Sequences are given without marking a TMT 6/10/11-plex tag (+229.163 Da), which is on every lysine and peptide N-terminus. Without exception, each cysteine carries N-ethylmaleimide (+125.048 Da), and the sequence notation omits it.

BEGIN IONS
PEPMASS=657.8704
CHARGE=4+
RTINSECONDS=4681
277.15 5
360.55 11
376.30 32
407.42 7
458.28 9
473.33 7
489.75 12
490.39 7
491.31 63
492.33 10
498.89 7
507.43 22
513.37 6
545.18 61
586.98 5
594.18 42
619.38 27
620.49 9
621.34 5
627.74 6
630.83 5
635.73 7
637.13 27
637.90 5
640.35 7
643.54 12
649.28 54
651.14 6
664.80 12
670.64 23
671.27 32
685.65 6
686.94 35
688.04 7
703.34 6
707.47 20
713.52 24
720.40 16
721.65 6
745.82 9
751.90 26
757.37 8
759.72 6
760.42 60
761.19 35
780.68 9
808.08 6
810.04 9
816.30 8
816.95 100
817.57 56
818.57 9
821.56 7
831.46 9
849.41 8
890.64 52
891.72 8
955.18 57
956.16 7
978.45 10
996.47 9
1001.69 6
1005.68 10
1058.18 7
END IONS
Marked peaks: 376.30 is y1, 491.31 is y2, 619.38 is y3, 720.40 is y4, 849.41 is y5, 996.47 is y6, 498.89 is y6++, 664.80 is y9++, 586.98 is b7++, 686.94 is b9++, 760.42 is b10++, 816.95 is b11++, 890.64 is b12++, 955.18 is b13++, 1005.68 is b14++, 473.33 is y2-H2O, 703.34 is y4-NH3, 831.46 is y5-H2O, 978.45 is y6-H2O, 808.08 is b11-H2O++, 492.33 is y2 M+1, 620.49 is y3 M+1
Possible identities:
1) EKAANSLEAFIFETQDK | confident
Calculated monoisotopic mass: 2627.4415 Da
Bond coverage: 10 of 16
Protein match: Hypoxia up-regulated protein 1 (Hyou1, Q9JKR6)
Measured neutral mass: 2627.452 Da
Order not fixed by the main ion series: E1-L7

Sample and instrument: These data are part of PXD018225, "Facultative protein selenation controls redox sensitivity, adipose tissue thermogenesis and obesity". In terms of species, the sample is from Mus musculus. For digestion, trypsin was used. The measurements used LTQ Orbitrap Velos as the mass spectrometer and CID for fragmentation. Fragment m/z values are accurate only to about 0.5.